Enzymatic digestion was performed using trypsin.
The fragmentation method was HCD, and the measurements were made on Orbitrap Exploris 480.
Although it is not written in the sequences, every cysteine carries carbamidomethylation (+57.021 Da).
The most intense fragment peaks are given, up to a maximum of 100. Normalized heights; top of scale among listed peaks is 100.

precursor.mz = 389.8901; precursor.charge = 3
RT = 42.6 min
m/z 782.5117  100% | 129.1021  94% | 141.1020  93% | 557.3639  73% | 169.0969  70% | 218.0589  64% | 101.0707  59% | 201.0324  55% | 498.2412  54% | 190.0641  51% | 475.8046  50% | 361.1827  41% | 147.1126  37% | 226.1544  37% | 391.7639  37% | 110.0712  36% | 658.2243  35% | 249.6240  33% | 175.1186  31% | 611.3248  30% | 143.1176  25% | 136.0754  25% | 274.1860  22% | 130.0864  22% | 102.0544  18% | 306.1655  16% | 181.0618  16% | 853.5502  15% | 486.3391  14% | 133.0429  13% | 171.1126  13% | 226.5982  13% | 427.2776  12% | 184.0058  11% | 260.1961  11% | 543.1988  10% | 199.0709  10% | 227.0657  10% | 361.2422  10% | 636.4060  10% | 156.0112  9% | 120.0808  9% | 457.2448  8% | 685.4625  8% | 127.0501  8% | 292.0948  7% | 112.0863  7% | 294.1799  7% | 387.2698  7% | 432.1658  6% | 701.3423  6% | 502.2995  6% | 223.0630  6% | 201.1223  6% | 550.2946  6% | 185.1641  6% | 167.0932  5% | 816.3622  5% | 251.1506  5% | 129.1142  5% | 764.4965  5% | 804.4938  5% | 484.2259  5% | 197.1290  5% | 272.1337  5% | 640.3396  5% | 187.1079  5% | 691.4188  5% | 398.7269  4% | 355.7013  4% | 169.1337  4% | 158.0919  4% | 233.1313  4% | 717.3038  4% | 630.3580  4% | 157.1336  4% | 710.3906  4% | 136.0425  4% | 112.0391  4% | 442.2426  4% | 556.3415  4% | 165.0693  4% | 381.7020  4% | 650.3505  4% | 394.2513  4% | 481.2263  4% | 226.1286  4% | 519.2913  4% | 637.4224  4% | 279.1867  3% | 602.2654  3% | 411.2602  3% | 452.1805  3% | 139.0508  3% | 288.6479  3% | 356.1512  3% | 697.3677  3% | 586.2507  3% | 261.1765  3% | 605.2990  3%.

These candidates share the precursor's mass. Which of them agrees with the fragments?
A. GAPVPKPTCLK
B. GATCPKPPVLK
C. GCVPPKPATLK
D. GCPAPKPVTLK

(D)
How many b and y ions match? 2 for A, 2 for B, 5 for C and 12 for D.

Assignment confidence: 99%
Fragment matches: 129.10 (y1-H2O), 130.09 (y1-NH3), 133.04 (imm(C(cam))), 147.11 (y1), 190.06 (a2), 218.06 (b2), 260.20 (y2), 279.19 (y5++), 361.24 (y3), 391.76 (y7++), 411.26 (PVTL internal), 427.28 (y8++), 475.80 (y9++), 557.36 (y5), 636.41 (PKPVTL internal), 685.46 (y6), 764.50 (y7-H2O), 782.51 (y7), 853.55 (y8)
Probably mixed in: EDCRDVAVLHGER, 4+, precursor 389.69. Ions: 175.12 (y1), 361.18 (y3), 498.24 (y4), 611.32 (y5), 710.39 (y6)